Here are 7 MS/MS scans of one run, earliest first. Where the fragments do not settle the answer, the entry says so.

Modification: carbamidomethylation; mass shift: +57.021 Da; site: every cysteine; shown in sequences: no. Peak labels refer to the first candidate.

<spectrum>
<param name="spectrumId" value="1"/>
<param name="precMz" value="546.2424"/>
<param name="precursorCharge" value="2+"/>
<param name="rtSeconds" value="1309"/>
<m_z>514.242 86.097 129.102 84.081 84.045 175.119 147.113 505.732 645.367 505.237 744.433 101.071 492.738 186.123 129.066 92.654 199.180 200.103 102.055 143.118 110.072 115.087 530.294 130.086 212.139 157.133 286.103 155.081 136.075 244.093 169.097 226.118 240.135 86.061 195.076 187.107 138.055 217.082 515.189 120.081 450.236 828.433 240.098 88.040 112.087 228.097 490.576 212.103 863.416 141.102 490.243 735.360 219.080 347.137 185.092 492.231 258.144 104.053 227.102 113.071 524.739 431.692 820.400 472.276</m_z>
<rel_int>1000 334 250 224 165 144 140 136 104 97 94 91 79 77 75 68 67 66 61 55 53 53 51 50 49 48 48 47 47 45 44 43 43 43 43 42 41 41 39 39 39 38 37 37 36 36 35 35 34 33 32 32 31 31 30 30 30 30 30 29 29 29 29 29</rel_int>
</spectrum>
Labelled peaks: no ion series assigned
Leading candidate: none found
Observed mass: 1090.470 Da

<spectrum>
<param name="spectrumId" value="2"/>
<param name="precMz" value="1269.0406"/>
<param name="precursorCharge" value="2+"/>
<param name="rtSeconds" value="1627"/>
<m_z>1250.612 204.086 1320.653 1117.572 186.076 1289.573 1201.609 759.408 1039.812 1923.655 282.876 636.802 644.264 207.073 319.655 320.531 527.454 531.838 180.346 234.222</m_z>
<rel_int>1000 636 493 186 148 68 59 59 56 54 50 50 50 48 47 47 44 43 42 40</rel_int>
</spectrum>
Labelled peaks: no ion series assigned
Leading candidate: no confident match
Observed mass: 2536.067 Da

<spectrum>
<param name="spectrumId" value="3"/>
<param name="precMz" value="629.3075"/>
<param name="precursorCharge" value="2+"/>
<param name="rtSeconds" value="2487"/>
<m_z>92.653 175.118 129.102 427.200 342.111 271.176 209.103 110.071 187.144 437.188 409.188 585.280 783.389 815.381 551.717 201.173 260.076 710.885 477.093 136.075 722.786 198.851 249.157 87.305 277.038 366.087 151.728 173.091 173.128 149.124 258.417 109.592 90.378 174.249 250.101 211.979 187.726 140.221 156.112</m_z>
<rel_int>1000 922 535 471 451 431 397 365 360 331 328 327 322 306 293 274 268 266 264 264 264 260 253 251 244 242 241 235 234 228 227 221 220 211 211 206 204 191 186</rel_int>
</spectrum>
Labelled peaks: no ion series assigned
Leading candidate: unknown
Observed mass: 1256.600 Da

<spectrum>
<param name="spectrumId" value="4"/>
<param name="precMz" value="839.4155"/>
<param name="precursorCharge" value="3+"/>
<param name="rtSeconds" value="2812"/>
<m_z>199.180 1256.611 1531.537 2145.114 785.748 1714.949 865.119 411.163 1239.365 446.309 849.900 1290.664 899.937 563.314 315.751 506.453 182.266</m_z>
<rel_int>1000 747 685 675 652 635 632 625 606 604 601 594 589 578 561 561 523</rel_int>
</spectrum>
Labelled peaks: no ion series assigned
Leading candidate: unassigned
Observed mass: 2515.225 Da

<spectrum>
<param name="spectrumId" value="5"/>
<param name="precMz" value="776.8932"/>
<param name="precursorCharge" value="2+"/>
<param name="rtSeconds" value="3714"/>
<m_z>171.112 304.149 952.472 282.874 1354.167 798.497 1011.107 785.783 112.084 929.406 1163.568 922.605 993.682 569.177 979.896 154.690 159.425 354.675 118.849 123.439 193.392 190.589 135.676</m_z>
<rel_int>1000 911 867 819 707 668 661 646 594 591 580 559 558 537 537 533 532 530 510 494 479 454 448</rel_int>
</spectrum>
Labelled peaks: no ion series assigned
Leading candidate: unknown
Observed mass: 1551.772 Da

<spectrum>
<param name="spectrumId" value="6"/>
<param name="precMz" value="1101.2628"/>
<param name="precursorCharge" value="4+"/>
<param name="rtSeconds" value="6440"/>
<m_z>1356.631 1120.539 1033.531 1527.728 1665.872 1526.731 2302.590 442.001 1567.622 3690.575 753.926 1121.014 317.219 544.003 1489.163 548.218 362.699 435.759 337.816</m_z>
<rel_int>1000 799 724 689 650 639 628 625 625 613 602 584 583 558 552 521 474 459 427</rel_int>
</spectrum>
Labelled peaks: no ion series assigned
Leading candidate: unidentified
Observed mass: 4401.022 Da

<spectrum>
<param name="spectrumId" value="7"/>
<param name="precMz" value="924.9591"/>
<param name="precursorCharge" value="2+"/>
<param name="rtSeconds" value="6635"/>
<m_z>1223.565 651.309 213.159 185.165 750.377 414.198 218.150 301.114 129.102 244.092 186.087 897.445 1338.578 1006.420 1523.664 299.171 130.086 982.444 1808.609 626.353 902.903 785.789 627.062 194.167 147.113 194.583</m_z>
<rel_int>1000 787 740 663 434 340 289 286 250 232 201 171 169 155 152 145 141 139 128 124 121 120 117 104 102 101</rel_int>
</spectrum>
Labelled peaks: no ion series assigned
Leading candidate: no peptide assigned
Observed mass: 1847.904 Da

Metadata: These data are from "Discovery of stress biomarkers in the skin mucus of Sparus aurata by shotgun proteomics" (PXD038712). Sampled organism(s): Sparus aurata. Recorded for this sample: material: skin mucus; treatment: hypoxia. Digestion: trypsin. Analysis was carried out on Q Exactive.